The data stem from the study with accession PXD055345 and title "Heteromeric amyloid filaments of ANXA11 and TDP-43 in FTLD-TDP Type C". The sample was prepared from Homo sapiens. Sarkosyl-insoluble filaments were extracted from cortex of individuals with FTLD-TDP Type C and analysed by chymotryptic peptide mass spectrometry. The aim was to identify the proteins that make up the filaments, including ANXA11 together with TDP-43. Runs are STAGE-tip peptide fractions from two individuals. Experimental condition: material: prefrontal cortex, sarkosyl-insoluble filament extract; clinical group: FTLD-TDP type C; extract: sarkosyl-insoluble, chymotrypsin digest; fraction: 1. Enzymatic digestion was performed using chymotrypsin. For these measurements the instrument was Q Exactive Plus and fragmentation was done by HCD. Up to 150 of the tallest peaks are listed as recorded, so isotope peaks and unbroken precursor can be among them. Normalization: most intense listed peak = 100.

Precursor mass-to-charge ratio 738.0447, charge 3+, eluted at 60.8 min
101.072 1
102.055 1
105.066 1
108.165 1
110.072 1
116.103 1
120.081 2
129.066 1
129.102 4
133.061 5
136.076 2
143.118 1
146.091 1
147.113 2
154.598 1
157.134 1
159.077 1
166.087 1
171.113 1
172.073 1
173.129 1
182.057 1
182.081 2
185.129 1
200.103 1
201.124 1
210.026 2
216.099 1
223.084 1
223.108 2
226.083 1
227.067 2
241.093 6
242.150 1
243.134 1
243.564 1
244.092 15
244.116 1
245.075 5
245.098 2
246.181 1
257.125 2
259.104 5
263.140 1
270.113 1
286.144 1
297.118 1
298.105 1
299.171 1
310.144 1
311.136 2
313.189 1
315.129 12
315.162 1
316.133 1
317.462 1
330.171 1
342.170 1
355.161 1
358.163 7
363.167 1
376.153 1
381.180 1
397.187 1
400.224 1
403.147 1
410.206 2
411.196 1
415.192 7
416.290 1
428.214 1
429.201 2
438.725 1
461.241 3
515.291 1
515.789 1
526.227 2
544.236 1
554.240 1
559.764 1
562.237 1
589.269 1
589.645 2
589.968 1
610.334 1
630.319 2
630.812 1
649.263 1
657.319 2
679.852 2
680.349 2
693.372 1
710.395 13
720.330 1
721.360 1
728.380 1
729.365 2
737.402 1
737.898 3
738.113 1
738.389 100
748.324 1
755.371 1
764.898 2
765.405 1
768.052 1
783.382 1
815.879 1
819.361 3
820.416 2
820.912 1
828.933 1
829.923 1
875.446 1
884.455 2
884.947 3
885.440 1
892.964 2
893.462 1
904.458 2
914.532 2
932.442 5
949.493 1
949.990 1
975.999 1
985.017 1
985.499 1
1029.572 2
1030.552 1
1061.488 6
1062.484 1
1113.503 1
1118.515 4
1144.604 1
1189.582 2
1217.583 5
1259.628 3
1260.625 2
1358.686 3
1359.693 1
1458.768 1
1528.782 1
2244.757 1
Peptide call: DQALQQAVVDDDANNAKAVVK
Probability: 99%
Competing matches: none
Chemical formula: C92H154N28O35 | Precursor mass error: -0.4 ppm | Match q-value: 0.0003 | Protein: CD81 antigen (CD81, P60033) | Position in protein: 128-148 | Precursor neutral mass: 2211.112 Da | Order not shown by the fragments: D1-Q2, A13-K17
Identified fragments: 147.113 = y1 | 246.181 = y2 | 173.129 = y3(2+) | 416.290 = y4 | 914.532 = y9 | 1029.572 = y10 | 515.291 = y10(2+) | 1144.604 = y11 | 1259.628 = y12 | 630.319 = y12(2+) | 1358.686 = y13 | 679.852 = y13(2+) | 1528.782 = y15 | 764.898 = y15(2+) | 828.933 = y16(2+) | 892.964 = y17(2+) | 949.493 = y18(2+) | 985.017 = y19(2+) | 244.092 = b2 | 315.129 = b3 | 428.214 = b4 | 755.371 = b7 | 129.102 = y1-H2O | 820.416 = y16-NH3(2+) | 884.455 = y17-NH3(2+) | 975.999 = y19-H2O(2+) | 226.083 = b2-H2O | 227.067 = b2-NH3 | 297.118 = b3-H2O | 298.105 = b3-NH3 | 410.206 = b4-H2O | 411.196 = b4-NH3 | 216.099 = a2 | 299.171 = internal QAV | 313.189 = internal QAL | 429.201 = internal VVDD | 101.072 = immonium Q | 245.098 = b2 13C | 316.133 = b3 13C | 515.789 = y10(2+) 13C | 680.349 = y13(2+) 13C | 765.405 = y15(2+) 13C | 820.912 = y16-NH3(2+) 13C | 893.462 = y17(2+) 13C | 949.990 = y18(2+) 13C | 1260.625 = y12 13C | 1359.693 = y13 13C